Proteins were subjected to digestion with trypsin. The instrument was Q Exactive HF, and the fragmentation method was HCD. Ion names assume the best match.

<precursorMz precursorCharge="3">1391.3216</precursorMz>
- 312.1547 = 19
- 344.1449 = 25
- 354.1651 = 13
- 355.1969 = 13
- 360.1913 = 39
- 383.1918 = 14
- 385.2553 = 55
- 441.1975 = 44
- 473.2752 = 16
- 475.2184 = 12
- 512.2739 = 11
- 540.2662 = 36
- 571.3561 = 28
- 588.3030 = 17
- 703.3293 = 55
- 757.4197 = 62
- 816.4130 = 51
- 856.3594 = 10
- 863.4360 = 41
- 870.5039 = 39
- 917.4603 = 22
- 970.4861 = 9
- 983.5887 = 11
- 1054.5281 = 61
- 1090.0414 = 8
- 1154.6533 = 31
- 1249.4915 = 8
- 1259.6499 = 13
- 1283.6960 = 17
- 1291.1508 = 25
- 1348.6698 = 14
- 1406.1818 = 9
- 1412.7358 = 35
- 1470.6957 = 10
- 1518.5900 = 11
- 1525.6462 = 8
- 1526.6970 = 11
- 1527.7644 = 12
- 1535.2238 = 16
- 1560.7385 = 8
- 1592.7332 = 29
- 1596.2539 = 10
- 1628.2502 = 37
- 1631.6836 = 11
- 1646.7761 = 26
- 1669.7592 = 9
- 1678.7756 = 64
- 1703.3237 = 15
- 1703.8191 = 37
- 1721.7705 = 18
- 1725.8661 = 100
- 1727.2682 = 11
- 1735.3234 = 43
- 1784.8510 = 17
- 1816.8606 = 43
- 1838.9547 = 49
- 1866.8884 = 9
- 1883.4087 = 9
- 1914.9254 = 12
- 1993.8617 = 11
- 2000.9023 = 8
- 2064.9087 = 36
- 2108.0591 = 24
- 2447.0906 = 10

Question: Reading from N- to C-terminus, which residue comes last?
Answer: It is arginine (R).

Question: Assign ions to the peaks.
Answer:
312.1547 internal-DPV
344.1449 b3
360.1913 internal-PVY
383.1918 internal-PGDI
385.2553 y3
441.1975 b4
473.2752 internal-PVYL
475.2184 internal-DPVY
512.2739 a5
540.2662 b5
571.3561 y5
703.3293 b6
757.4197 y7
816.4130 b7
863.4360 y16 2+
870.5039 y8
917.4603 b8
970.4861 b9-H2O
983.5887 y9
1054.5281 y20 2+
1090.0414 y21 2+
1154.6533 y11
1283.6960 y12
1291.1508 y24 2+
1348.6698 y25 2+
1406.1818 y26 2+
1412.7358 y13
1470.6957 y27 2+
1526.6970 y28-NH3 2+
1527.7644 y14
1535.2238 y28 2+
1560.7385 y29-CH4SO 2+
1592.7332 y29 2+
1596.2539 y30-CH4SO 2+
1628.2502 y30 2+
1646.7761 y31-CH4SO 2+
1669.7592 y31-H2O 2+
1678.7756 y31 2+
1703.3237 y32-CH4SO 2+
1703.8191 y32-CH4SO 2+ iso1
1725.8661 y16
1735.3234 y32 2+
1784.8510 y33-CH4SO 2+
1816.8606 y33 2+
1838.9547 y17
1914.9254 y35 2+
1993.8617 b17
2000.9023 b18-CH4SO
2064.9087 b18
2108.0591 y20
2447.0906 b22

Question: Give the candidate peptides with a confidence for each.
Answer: DLDPVYLTADEEDDM(ox)RVAPGDIPTDEEGNIIGESVPIR
Estimated probability: 0.99
Other contenders: n/a

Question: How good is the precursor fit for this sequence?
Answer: theoretical_mz=1391.3215; error=+0.1 ppm.

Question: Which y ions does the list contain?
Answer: y3, y5, y7, y8, y9, y11, y12, y13, y14, y16, y17, y20, y21, y24, y25, y26, y27, y28, y29, y30, y31, y32, y33 and y35.